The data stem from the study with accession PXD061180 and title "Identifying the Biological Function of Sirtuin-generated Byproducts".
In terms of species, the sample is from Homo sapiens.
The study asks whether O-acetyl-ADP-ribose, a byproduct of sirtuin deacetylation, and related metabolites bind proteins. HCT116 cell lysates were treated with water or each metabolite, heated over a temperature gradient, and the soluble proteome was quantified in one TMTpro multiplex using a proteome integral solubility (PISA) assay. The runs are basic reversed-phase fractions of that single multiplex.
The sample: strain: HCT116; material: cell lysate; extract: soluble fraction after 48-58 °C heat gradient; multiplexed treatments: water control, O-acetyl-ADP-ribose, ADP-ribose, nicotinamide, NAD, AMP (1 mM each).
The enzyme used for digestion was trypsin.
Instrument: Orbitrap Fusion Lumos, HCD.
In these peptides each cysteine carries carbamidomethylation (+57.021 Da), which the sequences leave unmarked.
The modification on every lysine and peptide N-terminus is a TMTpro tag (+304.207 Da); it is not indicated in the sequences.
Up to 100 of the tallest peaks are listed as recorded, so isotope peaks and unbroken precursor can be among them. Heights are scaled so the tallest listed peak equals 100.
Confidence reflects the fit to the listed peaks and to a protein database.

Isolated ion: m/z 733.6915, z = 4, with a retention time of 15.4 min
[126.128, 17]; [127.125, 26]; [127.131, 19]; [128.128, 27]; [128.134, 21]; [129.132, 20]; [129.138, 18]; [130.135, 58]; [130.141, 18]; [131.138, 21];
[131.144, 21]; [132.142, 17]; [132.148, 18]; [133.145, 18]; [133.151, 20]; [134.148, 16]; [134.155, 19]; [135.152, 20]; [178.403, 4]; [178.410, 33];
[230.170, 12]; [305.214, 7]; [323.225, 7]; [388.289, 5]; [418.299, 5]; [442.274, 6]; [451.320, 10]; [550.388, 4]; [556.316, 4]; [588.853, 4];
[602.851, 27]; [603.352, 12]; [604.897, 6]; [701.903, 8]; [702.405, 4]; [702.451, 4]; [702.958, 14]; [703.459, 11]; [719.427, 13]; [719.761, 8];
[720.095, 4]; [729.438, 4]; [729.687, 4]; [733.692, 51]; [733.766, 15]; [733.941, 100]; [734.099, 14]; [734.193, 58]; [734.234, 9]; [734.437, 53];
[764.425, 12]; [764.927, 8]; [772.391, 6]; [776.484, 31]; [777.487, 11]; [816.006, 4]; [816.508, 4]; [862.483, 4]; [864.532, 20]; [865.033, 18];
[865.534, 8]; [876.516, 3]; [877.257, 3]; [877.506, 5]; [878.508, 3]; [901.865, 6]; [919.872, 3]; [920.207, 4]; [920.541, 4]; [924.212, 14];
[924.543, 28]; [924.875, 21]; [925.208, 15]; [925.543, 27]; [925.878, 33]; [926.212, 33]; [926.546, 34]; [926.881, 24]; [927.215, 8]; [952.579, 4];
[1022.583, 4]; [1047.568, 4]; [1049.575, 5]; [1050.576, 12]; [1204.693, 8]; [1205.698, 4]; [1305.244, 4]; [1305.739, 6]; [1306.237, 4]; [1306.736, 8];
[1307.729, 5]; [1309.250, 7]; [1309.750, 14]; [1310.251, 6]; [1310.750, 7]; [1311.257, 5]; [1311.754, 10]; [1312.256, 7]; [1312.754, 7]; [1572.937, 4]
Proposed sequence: HNSEKPPEPVKPEVK
Reliability: 99%
Next best: none close
Mods: only the fixed ones
Molecular formula: C108[13C]28H223N25[15N]8O36
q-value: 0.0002
Protein match: Cysteine and histidine-rich domain-containing protein 1 (CHORDC1, Q9UHD1)
Protein positions: 64-78
Protein's organism: Homo sapiens
Observed mass: 2930.737 Da
Order not fixed by the main ion series: S3-E4, P7-E8, P9-V10, P12-E13
Marked peaks:
733.94  precursor++++ iso1
734.19  precursor++++ iso2
130.14  tag reporter
734.44  precursor++++ iso3
733.69  precursor++++
776.48  y4
128.13  tag reporter
602.85  b5++
127.13  tag reporter
131.14  tag reporter
128.13  tag reporter
131.14  tag reporter
133.15  tag reporter
864.53  y10++
129.13  tag reporter
135.15  tag reporter
134.16  tag reporter
127.13  tag reporter
132.15  tag reporter
129.14  tag reporter
130.14  tag reporter
133.15  tag reporter
865.03  y10++ iso1
126.13  tag reporter
132.14  tag reporter
134.15  tag reporter
702.96  y7++
719.43  b11+++
603.35  b5++ iso1
764.43  b8++
703.46  y7++ iso1
777.49  y4 iso1
451.32  y1
1204.69  b5
719.76  b11+++ iso1
764.93  b8++ iso1
865.53  y10++ iso2
305.21  whole tag
442.27  b1
772.39  b4
604.90  y5++
550.39  y2
720.10  b11+++ iso2
816.51  y9++ iso1
729.44  precursor-NH3++++
1205.70  b5 iso1
952.58  internal PPEPVK
816.01  y9++
556.32  b2
729.69  precursor-NH3++++ iso1
862.48  b10++